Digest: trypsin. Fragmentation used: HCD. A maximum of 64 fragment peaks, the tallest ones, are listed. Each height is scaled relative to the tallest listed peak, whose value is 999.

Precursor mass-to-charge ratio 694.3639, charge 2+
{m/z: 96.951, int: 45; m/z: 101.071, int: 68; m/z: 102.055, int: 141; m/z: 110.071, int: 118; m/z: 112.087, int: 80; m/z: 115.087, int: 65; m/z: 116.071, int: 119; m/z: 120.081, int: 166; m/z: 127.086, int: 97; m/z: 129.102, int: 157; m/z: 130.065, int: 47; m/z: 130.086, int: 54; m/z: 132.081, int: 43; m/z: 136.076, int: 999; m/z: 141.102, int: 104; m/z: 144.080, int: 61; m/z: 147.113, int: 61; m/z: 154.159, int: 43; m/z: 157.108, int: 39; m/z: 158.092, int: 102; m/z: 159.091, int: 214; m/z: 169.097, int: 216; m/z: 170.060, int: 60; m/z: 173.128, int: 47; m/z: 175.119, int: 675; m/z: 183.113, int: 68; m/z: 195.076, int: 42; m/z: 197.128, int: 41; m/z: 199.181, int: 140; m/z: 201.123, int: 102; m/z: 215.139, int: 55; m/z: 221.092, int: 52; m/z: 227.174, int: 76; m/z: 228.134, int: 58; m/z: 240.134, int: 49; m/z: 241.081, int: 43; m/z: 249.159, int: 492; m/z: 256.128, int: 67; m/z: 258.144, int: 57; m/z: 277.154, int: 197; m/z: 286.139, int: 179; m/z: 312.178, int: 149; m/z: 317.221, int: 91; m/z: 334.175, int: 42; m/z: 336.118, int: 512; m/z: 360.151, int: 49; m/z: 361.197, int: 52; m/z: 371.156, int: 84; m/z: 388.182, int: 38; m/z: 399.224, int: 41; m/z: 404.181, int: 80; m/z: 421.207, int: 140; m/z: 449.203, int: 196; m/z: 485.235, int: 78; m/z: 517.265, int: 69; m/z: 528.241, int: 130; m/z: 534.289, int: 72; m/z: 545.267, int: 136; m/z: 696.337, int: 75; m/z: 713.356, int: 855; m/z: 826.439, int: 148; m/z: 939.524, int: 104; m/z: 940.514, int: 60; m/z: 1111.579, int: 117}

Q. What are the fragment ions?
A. 175.119 = y1 +R, 545.267 = y5, 713.356 = y7 +PA, 826.439 = y8 +I, 939.524 = y9 +I, 1111.579 = y11 +GD, 277.154 = b2 +IY, 334.175 = b3 +G, 449.203 = b4 +D, 940.514 = b9, 157.108 = y1-H2O, 158.092 = y1-NH3, 360.151 = y3-NH3, 528.241 = y5-NH3, 696.337 = y7-NH3, 249.159 = a2, 421.207 = a4, 141.102 = int. PA-CO, 169.097 = int. PA, 199.181 = int. II-CO, 221.092 = int. YG, 227.174 = int. II, 240.134 = int. APA, 256.128 = int. PAS, 286.139 = int. GDI, 336.118 = int. YGD, 371.156 = int. PASD, 399.224 = int. GDII, 112.087 = R-NH3 immonium, 136.076 = Y immonium

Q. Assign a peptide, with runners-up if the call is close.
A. IYGDIIPAPASDR
Estimated confidence: firm, 99%

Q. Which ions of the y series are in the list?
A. y1, y5, y7, y8, y9 and y11.